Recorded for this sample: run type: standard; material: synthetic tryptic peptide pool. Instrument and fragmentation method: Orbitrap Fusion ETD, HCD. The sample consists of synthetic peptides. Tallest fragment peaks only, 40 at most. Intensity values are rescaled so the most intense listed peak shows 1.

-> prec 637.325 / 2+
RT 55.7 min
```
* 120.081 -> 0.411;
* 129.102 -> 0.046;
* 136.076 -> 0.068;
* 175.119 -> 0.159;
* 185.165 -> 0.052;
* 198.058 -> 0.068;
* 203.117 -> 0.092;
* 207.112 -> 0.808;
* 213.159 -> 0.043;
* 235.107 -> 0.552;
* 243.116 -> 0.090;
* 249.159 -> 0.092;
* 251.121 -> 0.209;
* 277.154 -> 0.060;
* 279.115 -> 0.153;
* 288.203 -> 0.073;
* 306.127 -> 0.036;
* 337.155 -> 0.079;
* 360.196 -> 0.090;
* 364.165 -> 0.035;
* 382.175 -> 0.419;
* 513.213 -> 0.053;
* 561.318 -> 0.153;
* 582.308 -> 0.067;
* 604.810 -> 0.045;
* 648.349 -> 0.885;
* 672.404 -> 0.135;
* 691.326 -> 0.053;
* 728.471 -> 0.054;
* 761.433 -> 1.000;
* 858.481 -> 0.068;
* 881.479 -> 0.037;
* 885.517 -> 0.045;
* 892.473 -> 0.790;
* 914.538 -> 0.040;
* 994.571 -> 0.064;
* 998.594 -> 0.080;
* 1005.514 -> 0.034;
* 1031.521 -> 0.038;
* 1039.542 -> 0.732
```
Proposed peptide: SFFMLSC[+57.0215]LIR [0.99]
Molecular formula: C58H92N14O14S2
Share of listed intensity explained: 80%
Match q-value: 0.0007
Order not fixed by the main ion series: S1-F2, C7-L8
Fragment assignments: 761.43 = y(6); 648.35 = y(5); 207.11 = a(2); 892.47 = y(7); 1039.54 = y(8); 235.11 = b(2); 382.18 = b(3); 120.08 = immonium F; 251.12 = int(FM-CO); 175.12 = y(1); 561.32 = y(4); 279.12 = int(FM); 288.20 = y(2); 513.21 = b(4); 364.17 = b(3)-H2O